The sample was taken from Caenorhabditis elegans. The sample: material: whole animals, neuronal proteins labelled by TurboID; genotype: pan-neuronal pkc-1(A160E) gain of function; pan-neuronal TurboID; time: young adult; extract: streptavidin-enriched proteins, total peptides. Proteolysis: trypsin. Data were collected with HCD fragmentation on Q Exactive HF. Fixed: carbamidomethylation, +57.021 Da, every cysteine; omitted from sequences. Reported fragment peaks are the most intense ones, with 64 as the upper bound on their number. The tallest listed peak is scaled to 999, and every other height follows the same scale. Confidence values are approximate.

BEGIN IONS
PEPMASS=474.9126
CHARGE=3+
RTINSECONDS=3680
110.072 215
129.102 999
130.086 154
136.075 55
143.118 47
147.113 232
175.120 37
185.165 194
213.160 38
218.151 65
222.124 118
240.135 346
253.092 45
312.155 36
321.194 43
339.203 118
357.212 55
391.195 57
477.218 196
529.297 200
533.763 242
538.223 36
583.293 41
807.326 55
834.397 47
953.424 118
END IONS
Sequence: EKVLGDDHPDVAK
Assignment confidence: 99%
Chemical formula: C61H99N17O22
Monoisotopic mass: 1421.7151 Da
Intensity explained: 88%
Bond coverage: 7 of 12
Species: Caenorhabditis elegans
Residues whose order the peaks leave open: E1-K2, G5-D6, D7-H8, P9-V11
Identified fragments:
147.113  y1
218.151  y2
529.297  y5
391.195  y7^2
953.424  y9
477.218  y9^2
533.763  y10^2
583.293  y11^2
357.212  b3
129.102  y1-H2O
130.086  y1-NH3
240.135  b2-H2O
339.203  b3-H2O
185.165  internal VL-CO
213.160  internal VL
253.092  internal DH
312.155  internal PDV
110.072  immonium H